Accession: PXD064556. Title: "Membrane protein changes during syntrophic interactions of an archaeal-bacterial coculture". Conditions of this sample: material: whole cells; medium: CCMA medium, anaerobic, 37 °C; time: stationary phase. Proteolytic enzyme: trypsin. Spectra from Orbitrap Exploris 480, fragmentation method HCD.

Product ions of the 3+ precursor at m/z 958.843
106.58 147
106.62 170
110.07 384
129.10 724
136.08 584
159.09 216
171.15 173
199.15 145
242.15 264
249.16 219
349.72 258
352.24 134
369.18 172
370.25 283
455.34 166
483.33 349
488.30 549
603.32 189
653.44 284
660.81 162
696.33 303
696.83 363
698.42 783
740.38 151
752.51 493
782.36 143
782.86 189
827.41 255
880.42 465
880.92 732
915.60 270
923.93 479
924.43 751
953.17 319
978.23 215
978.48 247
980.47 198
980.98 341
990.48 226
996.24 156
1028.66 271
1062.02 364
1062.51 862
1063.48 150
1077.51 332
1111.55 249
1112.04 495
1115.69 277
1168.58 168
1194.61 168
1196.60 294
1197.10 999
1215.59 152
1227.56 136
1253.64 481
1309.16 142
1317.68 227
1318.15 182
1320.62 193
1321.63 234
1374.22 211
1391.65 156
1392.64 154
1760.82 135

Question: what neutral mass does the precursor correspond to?
Using (m/z − 1.00728) × 3, the mass is 2873.507 Da.

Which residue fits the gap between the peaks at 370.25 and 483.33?
The difference is 113.08, which corresponds to leucine or isoleucine (L/I), residue mass 113.08.

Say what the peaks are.
y4 (488.30), y5 (603.32), y6 (740.38), y7 (827.41), y8 (990.48), y9 (1077.51), y11 (1320.62), y11(2+) (660.81), y12 (1391.65), y12(2+) (696.33), y14(2+) (782.36), y16(2+) (880.42), y17(2+) (923.93), y18(2+) (980.47), y22(2+) (1196.60), b3 (370.25), b4 (483.33), b6 (653.44), b7 (752.51), b9 (1028.66), b10 (1115.69), y1-H2O (129.10), b3-H2O (352.24), a4 (455.34), precursor-NH3(3+) (953.17), internal LQ (242.15), internal PVGD (369.18), imm. H (110.07), imm. Y (136.08), imm. W (159.09), y12(2+) 13C (696.83), y14(2+) 13C (782.86), y16(2+) 13C (880.92), y17(2+) 13C (924.43), y18(2+) 13C (980.98), y11 13C (1321.63)

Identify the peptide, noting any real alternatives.
1. KLQIGLVYISPVGDAGWSYSHDQGRK: 0.99

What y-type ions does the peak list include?
y4, y5, y6, y7, y8, y9, y11, y12, y14, y16, y17, y18 and y22.

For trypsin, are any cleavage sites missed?
2, after K1 and R25.

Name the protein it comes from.
Membrane protein, Bmp family (DVU_1067, Q72D62, Nitratidesulfovibrio vulgaris), residues 54 to 79.

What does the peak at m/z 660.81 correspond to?
m/z 660.81, ion y11(2+), the last 11 residues (GWSYSHDQGRK), charge 2+.